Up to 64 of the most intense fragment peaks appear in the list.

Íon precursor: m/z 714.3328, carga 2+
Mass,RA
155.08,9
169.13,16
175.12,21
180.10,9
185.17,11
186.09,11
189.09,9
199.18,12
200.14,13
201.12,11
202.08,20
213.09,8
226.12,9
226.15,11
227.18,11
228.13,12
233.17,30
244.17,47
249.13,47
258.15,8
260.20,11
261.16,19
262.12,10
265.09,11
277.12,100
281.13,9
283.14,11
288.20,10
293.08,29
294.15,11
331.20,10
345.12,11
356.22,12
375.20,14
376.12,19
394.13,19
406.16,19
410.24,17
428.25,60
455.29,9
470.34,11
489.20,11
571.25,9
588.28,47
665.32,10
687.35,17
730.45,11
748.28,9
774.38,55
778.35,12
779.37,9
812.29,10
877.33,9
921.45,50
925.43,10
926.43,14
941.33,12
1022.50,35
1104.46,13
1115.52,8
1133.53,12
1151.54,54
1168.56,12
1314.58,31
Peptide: IM[Dioxidation]ETFSVC[Carbamidomethyl]PSPK
Confidence: 90%
Alternatives: -
PTMs: dioxidation on M2 and carbamidomethylation on C8; Elemental formula: C61H98N14O21S2; Monoisotopic mass: 1426.6472 Da; Error: +2.7 ppm; Intensity explained: 60%; Measured neutral mass: 1426.651 Da; Residues whose order the peaks leave open: P11-K12
Marked peaks:
277.12 → b2
428.25 → y4
774.38 → y7
1151.54 → y10
921.45 → y8
249.13 → a2
588.28 → y5
244.17 → y2
1022.50 → y9
1314.58 → y11
293.08 → int M[Dioxidation]E
376.12 → int M[Dioxidation]ET-18
394.13 → int M[Dioxidation]ET
406.16 → b3
687.35 → y6
410.24 → y4-18
1133.53 → y10-18
265.09 → int M[Dioxidation]E-28
489.20 → b4-18
226.15 → y2-18
345.12 → int C[Carbamidomethyl]PS
331.20 → y3
571.25 → y5-17

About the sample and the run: Proteins were proteolysed with trypsin. What were the spectra measured on? Q Exactive.